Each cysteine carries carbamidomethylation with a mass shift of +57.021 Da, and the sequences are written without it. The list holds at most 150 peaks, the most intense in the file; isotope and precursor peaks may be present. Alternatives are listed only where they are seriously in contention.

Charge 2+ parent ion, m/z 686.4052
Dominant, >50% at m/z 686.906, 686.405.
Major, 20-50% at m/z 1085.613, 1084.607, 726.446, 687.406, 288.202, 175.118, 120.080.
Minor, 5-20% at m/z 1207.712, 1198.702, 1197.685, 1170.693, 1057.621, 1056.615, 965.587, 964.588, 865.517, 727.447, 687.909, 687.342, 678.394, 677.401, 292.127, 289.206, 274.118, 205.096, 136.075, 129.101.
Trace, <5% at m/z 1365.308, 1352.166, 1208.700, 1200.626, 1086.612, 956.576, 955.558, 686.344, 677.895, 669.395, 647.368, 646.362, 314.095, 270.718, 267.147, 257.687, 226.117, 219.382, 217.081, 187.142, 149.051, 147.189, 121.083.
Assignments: 175.118 y1, 288.202 y2, 726.446 y6, 205.096 b2, 292.127 b3, 646.362 b6, 955.558 b9, 1084.607 b10, 1197.685 b11, 865.517 y7-NH3, 964.588 y8-NH3, 1207.712 y11-NH3, 274.118 b3-H2O, 1056.615 a10, 677.401 prec-H2O 2+, 686.405 prec 2+, 120.080 imm(F), 121.083 imm(F) isotope, 289.206 y2 isotope, 686.906 prec 2+ isotope, 687.406 prec 2+ 2nd isotope, 687.909 prec 2+ 3rd isotope, 727.447 y6 isotope, 965.587 y8-NH3 isotope, 1057.621 a10 isotope, 1085.613 b10 isotope, 1086.612 b10 2nd isotope
Proposed sequence: FGSVVRPVLELR
Reliability: 99%
Matched intensity: 82% | Cleavages seen: 6 of 11 | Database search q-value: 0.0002 | Observed mass: 1370.796 Da | Residues the ladder does not order: F1-G2, V4-R6, P7-L9

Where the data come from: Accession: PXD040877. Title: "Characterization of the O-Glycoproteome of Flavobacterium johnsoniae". Species: Flavobacterium johnsoniae UW101. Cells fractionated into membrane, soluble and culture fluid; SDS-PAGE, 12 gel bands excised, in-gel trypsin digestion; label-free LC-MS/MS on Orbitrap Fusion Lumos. The sample: strain: UW101; material: soluble fraction; extract: SDS-PAGE gel bands, trypsin digest. Proteins were proteolysed with trypsin. What were the spectra measured on? Orbitrap Fusion Lumos.